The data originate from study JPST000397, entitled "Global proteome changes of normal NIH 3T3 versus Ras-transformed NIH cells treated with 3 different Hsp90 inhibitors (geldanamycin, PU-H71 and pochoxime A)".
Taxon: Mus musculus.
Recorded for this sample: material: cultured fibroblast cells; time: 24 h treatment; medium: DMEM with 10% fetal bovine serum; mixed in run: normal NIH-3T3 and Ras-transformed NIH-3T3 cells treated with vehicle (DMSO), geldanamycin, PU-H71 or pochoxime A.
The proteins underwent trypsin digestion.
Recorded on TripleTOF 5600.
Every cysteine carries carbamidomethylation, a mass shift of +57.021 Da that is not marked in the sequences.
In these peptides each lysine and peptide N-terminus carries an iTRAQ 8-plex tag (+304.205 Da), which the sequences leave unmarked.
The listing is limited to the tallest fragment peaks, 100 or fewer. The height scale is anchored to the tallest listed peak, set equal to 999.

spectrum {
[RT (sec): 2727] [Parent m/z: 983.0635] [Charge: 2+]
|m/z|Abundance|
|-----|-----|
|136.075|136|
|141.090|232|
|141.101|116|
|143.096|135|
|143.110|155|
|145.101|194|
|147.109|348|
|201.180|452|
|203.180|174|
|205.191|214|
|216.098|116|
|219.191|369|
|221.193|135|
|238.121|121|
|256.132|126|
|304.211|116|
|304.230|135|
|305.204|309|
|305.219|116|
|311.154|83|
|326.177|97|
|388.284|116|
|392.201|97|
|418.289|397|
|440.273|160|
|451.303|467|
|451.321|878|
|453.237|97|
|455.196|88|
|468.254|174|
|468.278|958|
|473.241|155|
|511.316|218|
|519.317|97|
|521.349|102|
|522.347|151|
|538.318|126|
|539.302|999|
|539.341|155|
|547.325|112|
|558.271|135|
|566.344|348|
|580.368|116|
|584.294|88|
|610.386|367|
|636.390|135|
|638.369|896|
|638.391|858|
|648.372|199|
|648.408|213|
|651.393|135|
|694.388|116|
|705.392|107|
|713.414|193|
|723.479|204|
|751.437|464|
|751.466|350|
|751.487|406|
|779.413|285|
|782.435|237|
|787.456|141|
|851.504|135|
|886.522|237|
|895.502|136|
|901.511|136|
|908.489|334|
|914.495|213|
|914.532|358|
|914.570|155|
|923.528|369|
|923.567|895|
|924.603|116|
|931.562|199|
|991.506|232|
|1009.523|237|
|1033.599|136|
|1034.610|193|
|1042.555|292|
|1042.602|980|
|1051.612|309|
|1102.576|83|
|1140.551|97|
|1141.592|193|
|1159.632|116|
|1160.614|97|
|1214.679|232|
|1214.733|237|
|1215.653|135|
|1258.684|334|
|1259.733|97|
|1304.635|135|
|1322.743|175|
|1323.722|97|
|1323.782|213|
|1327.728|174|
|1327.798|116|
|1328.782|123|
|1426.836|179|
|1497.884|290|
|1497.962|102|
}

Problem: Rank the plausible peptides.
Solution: YAVLYQPLFDK (prob. 99%)

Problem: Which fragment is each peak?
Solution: imm. Y (136.075); a1 (440.273); y1 (451.321); b1 (468.278); internal PLFD (473.241); a2 (511.316); y2 (566.344); a3 (610.386); b3 (638.391); y9-NH3(2+) (705.392); y3 (713.414); a4 (723.479); b4 (751.466); b5 (914.532); y5 (923.567); y6-H2O (1033.599); b6 (1042.602); y6 (1051.612); y7 (1214.679); y9 (1426.836); y10 (1497.884)

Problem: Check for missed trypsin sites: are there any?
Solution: No.

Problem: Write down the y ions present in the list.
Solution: y1, y2, y3, y5, y6, y7, y9 and y10.

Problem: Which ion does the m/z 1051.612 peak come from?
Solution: The peak at m/z 1051.612 is y6: the last 6 residues (QPLFDK), charge 1+.